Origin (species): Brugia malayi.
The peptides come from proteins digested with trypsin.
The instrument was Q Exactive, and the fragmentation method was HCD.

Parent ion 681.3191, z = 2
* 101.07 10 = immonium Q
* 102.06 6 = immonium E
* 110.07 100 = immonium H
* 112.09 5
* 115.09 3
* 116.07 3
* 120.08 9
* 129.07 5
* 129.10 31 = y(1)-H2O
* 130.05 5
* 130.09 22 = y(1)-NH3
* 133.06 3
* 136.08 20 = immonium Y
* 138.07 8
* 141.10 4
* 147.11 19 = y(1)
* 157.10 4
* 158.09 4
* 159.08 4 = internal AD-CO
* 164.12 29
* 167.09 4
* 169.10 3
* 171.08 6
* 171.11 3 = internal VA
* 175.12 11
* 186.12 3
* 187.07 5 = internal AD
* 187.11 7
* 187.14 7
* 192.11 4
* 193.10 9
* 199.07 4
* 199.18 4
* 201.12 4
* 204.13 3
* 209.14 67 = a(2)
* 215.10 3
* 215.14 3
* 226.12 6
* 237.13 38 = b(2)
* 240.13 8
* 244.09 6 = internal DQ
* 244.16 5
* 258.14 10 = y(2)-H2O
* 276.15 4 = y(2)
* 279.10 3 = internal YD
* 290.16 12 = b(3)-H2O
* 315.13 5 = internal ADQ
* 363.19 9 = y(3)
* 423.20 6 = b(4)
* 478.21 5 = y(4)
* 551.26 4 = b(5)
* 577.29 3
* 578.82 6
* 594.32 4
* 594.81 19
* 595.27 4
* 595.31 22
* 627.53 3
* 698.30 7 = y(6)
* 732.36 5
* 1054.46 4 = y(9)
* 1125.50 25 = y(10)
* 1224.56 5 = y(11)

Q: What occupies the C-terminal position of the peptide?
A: Lysine (K).

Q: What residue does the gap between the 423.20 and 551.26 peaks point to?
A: Measured gap 128.06 versus residue mass 128.06: a match to glutamine (Q).

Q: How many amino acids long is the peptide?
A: A total of 12 residues.

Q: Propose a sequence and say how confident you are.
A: HVADQLGYDSEK (confident)

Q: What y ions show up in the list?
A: y1, y2, y3, y4, y6, y9, y10 and y11.

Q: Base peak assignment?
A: Identity of m/z 110.07: immonium H - the immonium ion of histidine.

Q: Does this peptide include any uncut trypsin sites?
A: The peptide contains none.

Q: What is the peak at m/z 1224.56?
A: The signal at m/z 1224.56 is annotated y(11): the last 11 residues (VADQLGYDSEK), charge 1+.